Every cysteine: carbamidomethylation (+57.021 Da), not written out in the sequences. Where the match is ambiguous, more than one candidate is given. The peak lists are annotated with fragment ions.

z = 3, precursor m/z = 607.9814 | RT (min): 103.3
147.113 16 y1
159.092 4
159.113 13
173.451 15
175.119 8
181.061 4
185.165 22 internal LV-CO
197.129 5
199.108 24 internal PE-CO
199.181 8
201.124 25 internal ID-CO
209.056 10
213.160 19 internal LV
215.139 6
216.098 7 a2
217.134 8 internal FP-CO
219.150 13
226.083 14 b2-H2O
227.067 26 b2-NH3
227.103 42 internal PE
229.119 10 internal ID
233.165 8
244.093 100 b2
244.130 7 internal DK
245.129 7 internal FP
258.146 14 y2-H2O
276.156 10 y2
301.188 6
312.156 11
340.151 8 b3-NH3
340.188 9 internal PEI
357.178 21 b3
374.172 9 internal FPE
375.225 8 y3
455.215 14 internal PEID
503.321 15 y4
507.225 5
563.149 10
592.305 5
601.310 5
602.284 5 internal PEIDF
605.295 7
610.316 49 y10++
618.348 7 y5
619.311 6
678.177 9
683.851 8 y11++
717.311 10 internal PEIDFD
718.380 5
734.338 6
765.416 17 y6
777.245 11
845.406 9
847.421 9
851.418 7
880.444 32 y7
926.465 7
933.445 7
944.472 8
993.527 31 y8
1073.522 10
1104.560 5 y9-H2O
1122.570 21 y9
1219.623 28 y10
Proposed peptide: DQLVFPEIDFDKVEK [almost certain]
Modifications: none | Monoisotopic mass: 1820.9196 Da | Error: +1.5 ppm | Bond coverage: 13 of 14 | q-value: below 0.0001 | Protein: Large ribosomal subunit protein uL5 (rplE, Q8RIG8) | Protein's organism: Fusobacterium nucleatum | Neutral mass: 1820.922 Da

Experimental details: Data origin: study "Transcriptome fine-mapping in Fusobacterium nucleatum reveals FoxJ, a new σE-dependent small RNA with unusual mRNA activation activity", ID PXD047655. Sampled organism(s): Fusobacterium nucleatum subsp. nucleatum ATCC 23726. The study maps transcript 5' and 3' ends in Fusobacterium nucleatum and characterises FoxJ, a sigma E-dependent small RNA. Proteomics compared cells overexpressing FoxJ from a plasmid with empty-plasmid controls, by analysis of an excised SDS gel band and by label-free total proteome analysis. Sample conditions: strain: ATCC 23726; material: cells; genome: NZ_CP028109.1. The peptides come from proteins digested with trypsin. MS instrument: Orbitrap Fusion | fragmentation: HCD.